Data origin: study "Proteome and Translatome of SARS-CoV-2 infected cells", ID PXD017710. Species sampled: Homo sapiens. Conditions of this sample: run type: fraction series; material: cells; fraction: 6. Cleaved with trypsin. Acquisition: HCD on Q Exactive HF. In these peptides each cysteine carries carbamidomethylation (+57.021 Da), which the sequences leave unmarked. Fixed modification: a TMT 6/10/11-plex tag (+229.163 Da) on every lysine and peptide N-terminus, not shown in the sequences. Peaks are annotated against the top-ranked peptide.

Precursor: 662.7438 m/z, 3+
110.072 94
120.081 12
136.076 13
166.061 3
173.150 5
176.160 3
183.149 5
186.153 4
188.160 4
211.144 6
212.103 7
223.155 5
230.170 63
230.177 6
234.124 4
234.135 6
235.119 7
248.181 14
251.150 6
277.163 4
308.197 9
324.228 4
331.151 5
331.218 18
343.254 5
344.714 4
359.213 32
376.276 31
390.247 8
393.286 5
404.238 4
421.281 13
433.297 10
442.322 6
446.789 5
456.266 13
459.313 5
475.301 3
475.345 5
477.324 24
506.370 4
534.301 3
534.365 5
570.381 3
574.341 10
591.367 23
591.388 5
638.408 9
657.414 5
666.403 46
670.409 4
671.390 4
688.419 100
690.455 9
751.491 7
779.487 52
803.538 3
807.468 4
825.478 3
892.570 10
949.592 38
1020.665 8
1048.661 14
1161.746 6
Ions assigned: 376.276 y(1) +K; 477.324 y(2) +T; 591.367 y(3) +N; 688.419 y(4) +P; 344.714 y(4)^2; 825.478 y(5) +H; 359.213 b(1) +E; 456.266 b(2) +P; 666.403 b(4) +PL; 779.487 b(5) +L; 892.570 b(6) +L; 949.592 b(7) +G; 1048.661 b(8) +V; 1161.746 b(9) +L; 459.313 y(2)-H2O; 574.341 y(3)-NH3; 670.409 y(4)-H2O; 671.390 y(4)-NH3; 807.468 y(5)-H2O; 404.238 y(5)-H2O^2; 331.218 a(1); 638.408 a(4); 751.491 a(5); 1020.665 a(8); 183.149 int. PL-CO; 211.144 int. PL; 212.103 int. PN; 223.155 int. LH-CO; 235.119 int. HP; 251.150 int. LH; 308.197 int. PPL; 324.228 int. PLL; 421.281 int. PPLL; 534.365 int. PPLLL; 591.388 int. PPLLLG; 110.072 imm. H; 230.170 tag ion
Top hit: EPPLLLGVLHPNTK (confidence 0.99)
Mods: only the fixed ones
Calculated mass: 1985.2079 Da
Error: +0.8 ppm
Bonds covered: 12 of 13
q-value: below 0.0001
Precursor neutral mass: 1985.210 Da